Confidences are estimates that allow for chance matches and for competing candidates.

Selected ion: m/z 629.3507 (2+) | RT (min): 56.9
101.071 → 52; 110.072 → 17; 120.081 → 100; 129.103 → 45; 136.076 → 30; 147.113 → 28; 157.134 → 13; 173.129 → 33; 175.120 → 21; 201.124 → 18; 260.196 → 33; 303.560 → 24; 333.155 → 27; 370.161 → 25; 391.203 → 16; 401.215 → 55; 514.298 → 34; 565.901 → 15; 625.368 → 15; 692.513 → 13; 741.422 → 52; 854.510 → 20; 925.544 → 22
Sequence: FGQAINLLPER (confidence 99%)
Chemical formula: C57H92N16O16; Precursor error: -0.7 ppm; Intensity explained: 54%; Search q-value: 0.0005; Species: Bos taurus; Neutral mass: 1256.687 Da; Stretches of unproven order: F1-Q3, N6-L7, P9-E10
Fragment ions:
m/z 101.07: Q immonium
m/z 120.08: F immonium
m/z 175.12: y1
m/z 333.16: b3
m/z 401.22: y3
m/z 514.30: y4
m/z 741.42: y6
m/z 854.51: y7
m/z 925.54: y8

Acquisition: Sampled organism(s): Bos taurus. The study asks why Holstein dairy cows with high milk urea concentrations have lower renal clearance of urea, uric acid and creatinine. It compares renal clearance and the kidney cortex and medulla proteome of 9 high-milk-urea cows with 9 low-milk-urea cows kept on the same diet. Sample details: strain: German Holstein; material: kidney cortex and medulla; medium: total mixed ration, 15% crude protein. The peptides result from digestion with trypsin. Spectrometer: Q Exactive HF.